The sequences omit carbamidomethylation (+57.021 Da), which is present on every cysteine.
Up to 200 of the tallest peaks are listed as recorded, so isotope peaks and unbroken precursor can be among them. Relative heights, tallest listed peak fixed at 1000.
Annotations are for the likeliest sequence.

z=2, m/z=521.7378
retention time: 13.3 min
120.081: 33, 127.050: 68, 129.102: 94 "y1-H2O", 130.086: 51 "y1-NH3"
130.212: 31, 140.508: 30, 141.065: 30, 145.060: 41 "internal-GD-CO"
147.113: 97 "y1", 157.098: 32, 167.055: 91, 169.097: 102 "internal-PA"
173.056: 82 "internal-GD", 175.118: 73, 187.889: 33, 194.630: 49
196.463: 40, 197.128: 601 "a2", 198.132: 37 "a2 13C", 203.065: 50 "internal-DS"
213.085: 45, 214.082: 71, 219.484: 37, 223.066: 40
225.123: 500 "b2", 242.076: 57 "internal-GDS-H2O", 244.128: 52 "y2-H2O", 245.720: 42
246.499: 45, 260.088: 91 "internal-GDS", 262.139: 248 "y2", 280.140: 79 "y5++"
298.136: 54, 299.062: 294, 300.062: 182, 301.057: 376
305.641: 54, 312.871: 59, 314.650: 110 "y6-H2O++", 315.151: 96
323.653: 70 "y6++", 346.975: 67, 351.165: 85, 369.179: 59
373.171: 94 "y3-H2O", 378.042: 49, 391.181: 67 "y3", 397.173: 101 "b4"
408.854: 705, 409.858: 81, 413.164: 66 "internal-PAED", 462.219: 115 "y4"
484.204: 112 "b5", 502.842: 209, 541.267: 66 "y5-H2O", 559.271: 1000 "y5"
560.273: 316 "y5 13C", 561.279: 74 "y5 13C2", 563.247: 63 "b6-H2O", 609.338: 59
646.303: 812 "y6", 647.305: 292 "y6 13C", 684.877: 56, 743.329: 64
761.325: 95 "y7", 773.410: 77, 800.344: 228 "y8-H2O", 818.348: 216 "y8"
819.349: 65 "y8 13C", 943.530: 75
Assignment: (-17.03)-QLGDSPAEDK, 0.99
Calculated monoisotopic mass: 1041.4615 Da | Matched intensity: 64% | Protein match: Zinc finger protein 703 (ZNF703, Q9H7S9) | Position in protein: 142-151 | Protein's organism: Homo sapiens | Precursor neutral mass: 1041.461 Da

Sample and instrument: Sample organism: Homo sapiens. The sample: run type: fraction series; strain: HEK293; material: cells; fraction: 02. Peptides were generated by digestion with trypsin. Tandem mass spectra were obtained by HCD.